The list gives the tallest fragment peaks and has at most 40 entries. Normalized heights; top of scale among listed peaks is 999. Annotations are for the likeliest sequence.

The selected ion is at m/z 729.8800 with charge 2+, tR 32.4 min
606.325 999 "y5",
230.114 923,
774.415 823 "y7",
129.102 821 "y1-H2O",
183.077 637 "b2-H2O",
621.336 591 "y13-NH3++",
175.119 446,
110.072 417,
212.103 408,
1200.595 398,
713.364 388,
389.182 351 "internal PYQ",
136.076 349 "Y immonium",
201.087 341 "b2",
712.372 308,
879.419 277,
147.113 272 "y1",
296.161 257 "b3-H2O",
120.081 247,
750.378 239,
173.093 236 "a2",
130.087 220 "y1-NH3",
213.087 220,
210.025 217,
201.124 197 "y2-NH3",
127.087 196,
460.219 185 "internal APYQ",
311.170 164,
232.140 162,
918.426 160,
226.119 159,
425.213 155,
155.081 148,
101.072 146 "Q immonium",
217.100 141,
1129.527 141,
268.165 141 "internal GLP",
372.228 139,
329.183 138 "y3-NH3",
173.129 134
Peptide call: (+42.01)-ASISGGGLPAPYQAK
Estimated probability: 90%
Alternative assignments: -
Formula: C65H103N17O21; Precursor mass error: -4.1 ppm; Matched intensity: 52%; Cleavages seen: 4 of 14; Source protein: Carbonic anhydrase 4 (CA4, P22748); Neutral mass: 1457.745 Da

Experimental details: The specimen is from Homo sapiens. Recorded for this sample: material: ejaculated spermatozoa. Protease for the digest: trypsin. Precursors were fragmented using HCD.